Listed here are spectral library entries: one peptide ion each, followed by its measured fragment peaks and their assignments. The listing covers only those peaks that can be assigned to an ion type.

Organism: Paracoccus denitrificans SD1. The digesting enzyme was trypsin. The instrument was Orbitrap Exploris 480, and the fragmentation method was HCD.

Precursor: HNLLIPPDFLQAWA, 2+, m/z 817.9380
120.0811 15% (F immonium)
159.0918 37% (W immonium)
200.1028 4% (int(QA))
228.1342 1% (int(NL))
242.1495 5% (int(LQ))
252.1090 18% (b2)
258.1240 12% (y2-H2O)
276.1343 14% (y2)
310.1400 6% (int(PPD))
341.2181 4% (int(NLL))
365.1930 18% (b3)
450.2816 6% (a4)
454.3004 3% (int(NLLI))
457.2080 13% (int(PPDF))
460.2608 1% (b4-H2O)
461.2544 1% (b4-NH3)
478.2773 49% (b4)
524.2855 5% (b9^2)
563.3663 17% (a5)
570.2925 15% (int(PPDFL))
573.3499 3% (b5-H2O)
574.3334 5% (b5-NH3)
591.3612 100% (b5)
601.3013 1% (int(PDFLQ))
680.3689 4% (b12^2)
688.4124 2% (b6)
698.3504 30% (int(PPDFLQ))
900.4910 11% (b8)
1027.4980 1% (y9-NH3)
1044.5162 49% (y9)
1047.5587 16% (b9)
1160.6493 7% (b10)
1288.7092 4% (b11)
1359.7412 14% (b12)
P(correct): 99%

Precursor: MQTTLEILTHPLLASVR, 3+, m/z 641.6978
175.1195 12% (y1)
187.1443 5% (int(TL-CO))
199.1803 15% (int(IL-CO))
215.1391 9% (int(TL))
227.1754 5% (int(IL))
239.1133 5% (int(TH))
243.0799 18% (b2-NH3)
243.1329 9% (int(LE))
260.1064 39% (b2)
344.1824 7% (int(TLE))
361.1542 9% (b3)
378.2416 9% (y7^2)
432.2561 5% (y4)
445.2302 15% (int(TTLE))
446.7714 11% (y8^2)
457.2639 6% (int(TLEI))
497.2952 5% (y9^2)
545.3408 8% (y5)
553.8374 13% (y10^2)
610.3802 17% (y11^2)
665.8944 6% (y12-H2O^2)
674.9024 15% (y12^2)
731.4415 19% (y13^2)
755.4771 100% (y7)
781.9662 20% (y14^2)
823.4920 6% (y15-H2O^2)
832.4909 38% (y15^2)
888.0059 11% (y16-NH3^2)
892.5329 36% (y8)
993.5850 41% (y9)
1106.6686 30% (y10)
1219.7512 11% (y11)
1348.7960 7% (y12)
P(correct): 99%

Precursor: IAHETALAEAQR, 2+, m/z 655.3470
101.0713 2% (Q immonium)
110.0716 56% (H immonium)
112.0871 3% (R-NH3 immonium)
157.1329 3% (a2)
158.0919 3% (y1-NH3)
175.1179 12% (y1)
209.1023 16% (int(AH))
239.1125 9% (int(HE-CO))
267.1089 29% (int(HE))
303.1779 2% (y2)
304.1734 3% (b3-H2O)
322.1872 39% (b3)
338.1445 8% (int(AHE))
374.2117 10% (y3)
423.2336 4% (a4)
451.2295 16% (b4)
503.2514 3% (y4)
552.2766 3% (b5)
554.2740 26% (y10-H2O^2)
563.2862 100% (y10^2)
574.2941 15% (y5)
590.2980 3% (y11-NH3^2)
598.8039 21% (y11^2)
623.3083 9% (b6)
646.3366 14% (prec-H2O^2)
687.3748 17% (y6)
758.4162 28% (y7)
841.4604 3% (y8-H2O)
859.4608 63% (y8)
970.4857 3% (y9-H2O)
971.4741 3% (y9-NH3)
988.5042 65% (y9)
1125.5577 5% (y10)
1196.5791 4% (y11)
P(correct): 99%

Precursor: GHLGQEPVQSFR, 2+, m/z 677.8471
110.0716 10% (H immonium)
120.0810 13% (F immonium)
167.0931 16% (a2)
175.1194 9% (y1)
195.0876 100% (b2)
290.1584 4% (b3-H2O)
308.1718 29% (b3)
365.1927 5% (b4)
409.2197 4% (y3)
493.2512 3% (b5)
594.2969 3% (a6)
622.2896 4% (b6)
649.3321 5% (y11^2)
668.8349 9% (prec-H2O^2)
733.3984 29% (y6)
862.4371 14% (y7)
1047.5211 56% (y9)
1160.6050 41% (y10)
P(correct): 99%

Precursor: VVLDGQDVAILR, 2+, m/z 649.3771
101.0715 2% (Q immonium)
157.1340 1% (int(AI-CO))
171.1491 100% (a2)
175.1189 12% (y1)
185.1282 1% (int(AI))
185.1651 13% (int(VL-CO))
186.0871 3% (int(GQ))
199.1441 87% (b2)
201.1233 8% (int(LD-CO))
213.1596 7% (int(VL))
229.1182 13% (int(LD))
286.1394 3% (int(LDG))
288.2029 11% (y2)
301.1144 2% (int(DGQ))
312.2282 5% (b3)
328.1858 2% (int(VLD))
400.1823 1% (int(GQDV))
401.2874 7% (y3)
414.1984 1% (int(LDGQ))
427.2533 2% (b4)
472.3250 18% (y4)
541.3041 1% (y10-H2O^2)
550.3054 4% (y10^2)
571.3939 18% (y5)
686.4194 21% (y6)
797.4464 2% (y7-NH3)
814.4771 7% (y7)
854.4706 2% (y8-NH3)
871.4993 47% (y8)
968.5212 2% (y9-H2O)
969.5024 4% (y9-NH3)
986.5264 67% (y9)
1082.5892 4% (y10-NH3)
1099.6108 73% (y10)
1198.6810 4% (y11)
P(correct): 99%

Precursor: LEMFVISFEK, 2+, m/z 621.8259
86.0970 85% (L/I immonium)
102.0556 10% (E immonium)
104.0533 17% (M immonium)
120.0810 16% (F immonium)
129.1025 5% (y1-H2O)
130.0863 5% (y1-NH3)
147.1128 8% (y1)
185.1647 2% (int(VI-CO))
207.1124 2% (int(SF-CO))
213.1601 1% (int(VI))
215.1389 97% (a2)
219.1483 4% (int(FV-CO))
233.0961 2% (int(EM-CO))
235.1075 2% (int(SF))
243.1339 100% (b2)
247.1439 6% (int(FV))
251.1209 20% (int(MF-CO))
258.1445 7% (y2-H2O)
261.0885 2% (int(EM))
276.1546 10% (y2)
277.1184 1% (int(FE))
279.1159 17% (int(MF))
356.1607 1% (b3-H2O)
364.1496 2% (int(SFE))
374.1740 11% (b3)
378.1843 14% (int(MFV))
390.1480 2% (int(EMF-H2O))
408.1583 7% (int(EMF))
423.2254 14% (y3)
477.2342 6% (int(ISFE))
492.2443 2% (y4-H2O)
493.2486 2% (a4)
507.2262 5% (int(EMFV))
510.2554 43% (y4)
521.2445 2% (b4)
722.4079 40% (y6)
869.4749 40% (y7)
1000.5145 50% (y8)
1111.5442 2% (y9-H2O)
1129.5626 16% (y9)
P(correct): 99%